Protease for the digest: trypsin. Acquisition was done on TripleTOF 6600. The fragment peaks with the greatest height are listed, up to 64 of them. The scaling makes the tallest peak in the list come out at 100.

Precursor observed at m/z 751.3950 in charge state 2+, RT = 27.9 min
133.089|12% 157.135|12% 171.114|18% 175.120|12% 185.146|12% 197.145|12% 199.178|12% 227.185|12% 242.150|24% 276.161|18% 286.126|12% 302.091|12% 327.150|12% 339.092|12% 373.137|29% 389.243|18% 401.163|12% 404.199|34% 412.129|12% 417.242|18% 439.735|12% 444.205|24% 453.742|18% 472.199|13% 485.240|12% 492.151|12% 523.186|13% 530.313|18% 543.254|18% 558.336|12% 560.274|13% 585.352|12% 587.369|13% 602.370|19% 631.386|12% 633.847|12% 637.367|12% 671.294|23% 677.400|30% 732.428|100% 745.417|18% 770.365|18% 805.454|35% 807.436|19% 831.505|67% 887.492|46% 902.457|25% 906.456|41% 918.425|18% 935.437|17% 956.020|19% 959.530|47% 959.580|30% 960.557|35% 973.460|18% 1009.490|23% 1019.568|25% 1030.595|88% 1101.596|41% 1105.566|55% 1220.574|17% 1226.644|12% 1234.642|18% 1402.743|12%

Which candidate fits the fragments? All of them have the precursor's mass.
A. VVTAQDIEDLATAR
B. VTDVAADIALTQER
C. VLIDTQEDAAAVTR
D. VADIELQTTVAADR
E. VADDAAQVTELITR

The answer is E, VADDAAQVTELITR.

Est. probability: 99%
What each peak is: 175.120: y_1, 276.161: y_2, 389.243: y_3, 631.386: y_5, 732.428: y_6, 831.505: y_7, 959.530: y_8, 1030.595: y_9, 1101.596: y_10, 1402.743: y_13, 171.114: b_2, 401.163: b_4, 472.199: b_5, 543.254: b_6, 671.294: b_7, 770.365: b_8, 1226.644: b_12, 444.205: a_5, 373.137: internal ADDA